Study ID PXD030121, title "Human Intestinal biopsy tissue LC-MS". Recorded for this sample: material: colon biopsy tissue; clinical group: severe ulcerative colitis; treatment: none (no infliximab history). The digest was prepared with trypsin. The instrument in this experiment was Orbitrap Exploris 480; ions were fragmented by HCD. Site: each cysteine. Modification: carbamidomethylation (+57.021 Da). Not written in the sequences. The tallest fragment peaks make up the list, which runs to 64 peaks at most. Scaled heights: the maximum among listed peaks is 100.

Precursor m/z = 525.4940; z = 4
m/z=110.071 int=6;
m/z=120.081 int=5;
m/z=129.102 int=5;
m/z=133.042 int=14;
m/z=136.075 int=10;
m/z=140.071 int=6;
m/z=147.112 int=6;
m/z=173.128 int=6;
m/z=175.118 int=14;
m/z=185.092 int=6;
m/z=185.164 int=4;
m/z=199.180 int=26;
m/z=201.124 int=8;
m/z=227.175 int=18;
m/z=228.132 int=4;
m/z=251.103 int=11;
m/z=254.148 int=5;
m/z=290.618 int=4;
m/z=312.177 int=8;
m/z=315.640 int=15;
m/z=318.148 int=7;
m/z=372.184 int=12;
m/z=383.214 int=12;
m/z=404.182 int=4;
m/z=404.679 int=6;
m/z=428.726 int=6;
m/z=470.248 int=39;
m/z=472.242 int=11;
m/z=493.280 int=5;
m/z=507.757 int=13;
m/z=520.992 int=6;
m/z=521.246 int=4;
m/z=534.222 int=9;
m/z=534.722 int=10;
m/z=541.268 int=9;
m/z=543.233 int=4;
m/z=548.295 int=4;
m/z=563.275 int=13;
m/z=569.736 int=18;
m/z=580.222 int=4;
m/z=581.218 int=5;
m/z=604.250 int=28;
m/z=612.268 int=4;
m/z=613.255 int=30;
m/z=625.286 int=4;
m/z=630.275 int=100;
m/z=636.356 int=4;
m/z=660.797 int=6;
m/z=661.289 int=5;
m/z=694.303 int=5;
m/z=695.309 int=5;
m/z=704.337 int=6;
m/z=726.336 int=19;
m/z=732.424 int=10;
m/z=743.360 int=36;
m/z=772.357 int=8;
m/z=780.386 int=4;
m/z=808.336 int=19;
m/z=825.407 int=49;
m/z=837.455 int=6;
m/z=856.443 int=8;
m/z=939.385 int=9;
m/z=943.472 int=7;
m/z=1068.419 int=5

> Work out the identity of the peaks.
mz,ion
175.12,y1 +R
312.18,y2 +H
383.21,y3 +A
470.25,y4 +S
630.28,y5 +C
315.64,y5²⁺
743.36,y6 +I
372.18,y6²⁺
856.44,y7 +L
428.73,y7²⁺
943.47,y8 +S
472.24,y8²⁺
507.76,y9²⁺ +A
543.23,b9²⁺
612.27,y5-H2O
613.26,y5-NH3
726.34,y6-NH3
563.28,y10-H2O²⁺
580.22,b5-H2O
581.22,b5-NH3
290.62,b5-H2O²⁺
694.30,b6-NH3
808.34,b7-NH3
404.18,b7-H2O²⁺
939.39,b8-NH3
1068.42,b9-NH3
534.22,b9-H2O²⁺
569.74,b10-H2O²⁺
520.99,prec-H2O⁴⁺
173.13,int SL-CO
199.18,int LI-CO
201.12,int SL
227.18,int LI
228.13,int LN
110.07,immonium H
133.04,immonium C(cam)
521.25,prec-H2O⁴⁺ iso1
534.72,b9-H2O²⁺ iso1

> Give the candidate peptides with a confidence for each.
QTACHLNMEASLICSAHR (confidence 99%)

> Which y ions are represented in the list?
y1, y2, y3, y4, y5, y6, y7, y8 and y9.